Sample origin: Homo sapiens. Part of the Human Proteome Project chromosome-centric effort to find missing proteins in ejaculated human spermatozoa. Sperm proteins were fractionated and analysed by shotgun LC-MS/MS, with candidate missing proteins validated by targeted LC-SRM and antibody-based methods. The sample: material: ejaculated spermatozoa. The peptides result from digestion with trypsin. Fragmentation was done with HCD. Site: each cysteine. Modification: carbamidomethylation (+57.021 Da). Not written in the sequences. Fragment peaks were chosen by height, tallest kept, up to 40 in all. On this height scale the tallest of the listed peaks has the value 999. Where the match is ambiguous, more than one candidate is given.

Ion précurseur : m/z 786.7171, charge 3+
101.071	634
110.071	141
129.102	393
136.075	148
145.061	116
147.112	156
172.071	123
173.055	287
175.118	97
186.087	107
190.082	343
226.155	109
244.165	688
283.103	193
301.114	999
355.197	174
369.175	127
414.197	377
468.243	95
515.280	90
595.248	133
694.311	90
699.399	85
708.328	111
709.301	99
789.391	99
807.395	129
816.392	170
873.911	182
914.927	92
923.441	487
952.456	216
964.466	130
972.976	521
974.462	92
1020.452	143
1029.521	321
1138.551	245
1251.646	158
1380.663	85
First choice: N[Deamidated]GQLVVDNHEISVYQCKEPK
Reliability: 0.90
Close rivals: NGQ[Deamidated]LVVDNHEISVYQCKEPK (confidence 0.10)
The site of the modification is ambiguous.
Modifications: deamidation on N1
Chemical formula: C101H160N28O35S
Monoisotopic mass: 2357.1322 Da
Precursor error: -1.1 ppm
Species: Homo sapiens
Observed mass: 2357.129 Da
Order not shown by the fragments: N1-G2, N8-E10, S12-V13, Q15-E18
Matched peaks, taking the likeliest candidate: imm. Q at 101.071, imm. H at 110.071, y1-H2O at 129.102, imm. Y at 136.075, a2 at 145.061, y1 at 147.112, b2 at 173.055, internal GQ at 186.087, y2-H2O at 226.155, y2 at 244.165, b3-H2O at 283.103, b3 at 301.114, y3-H2O at 355.197, b4 at 414.197, y6 at 789.391, y13-H2O^2 at 807.395, y13^2 at 816.392, y14^2 at 873.911, y15-NH3^2 at 914.927, y15^2 at 923.441, y7 at 952.456, y16-NH3^2 at 964.466, y16^2 at 972.976, y17^2 at 1029.521, y9 at 1138.551, y10 at 1251.646